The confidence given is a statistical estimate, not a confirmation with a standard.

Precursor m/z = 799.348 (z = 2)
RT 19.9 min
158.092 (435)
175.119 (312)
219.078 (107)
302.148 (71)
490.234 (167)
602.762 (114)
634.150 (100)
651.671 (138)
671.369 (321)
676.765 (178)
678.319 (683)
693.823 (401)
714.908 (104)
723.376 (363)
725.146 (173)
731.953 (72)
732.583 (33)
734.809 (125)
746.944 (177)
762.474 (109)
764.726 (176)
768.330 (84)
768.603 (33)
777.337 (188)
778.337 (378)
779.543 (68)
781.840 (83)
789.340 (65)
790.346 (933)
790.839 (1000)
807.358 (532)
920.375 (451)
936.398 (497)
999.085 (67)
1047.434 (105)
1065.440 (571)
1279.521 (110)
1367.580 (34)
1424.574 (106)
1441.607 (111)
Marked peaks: 158.09 is y(1)-NH3; 175.12 is y(1); 219.08 is b(2); 302.15 is y(3)-NH3; 490.23 is y(5); 602.76 is y(11)-NH3++; 678.32 is y(7); 789.34 is y(8)-H2O; 790.35 is parent-H2O++; 790.84 is parent-NH3++; 807.36 is y(8); 920.38 is b(8); 936.40 is y(9); 1047.43 is y(10)-H2O; 1065.44 is y(10); 1279.52 is b(12)
Ranked matches:
* MSGTREEESTGNSGR (99%)
Molecular formula: C59H100N22O28S | Explained intensity: 63% | Neutral mass: 1596.681 Da

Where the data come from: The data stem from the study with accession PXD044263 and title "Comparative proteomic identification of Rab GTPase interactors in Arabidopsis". Sample species: Arabidopsis thaliana. enzyme=trypsin. Mass spectrometer used: Q Exactive.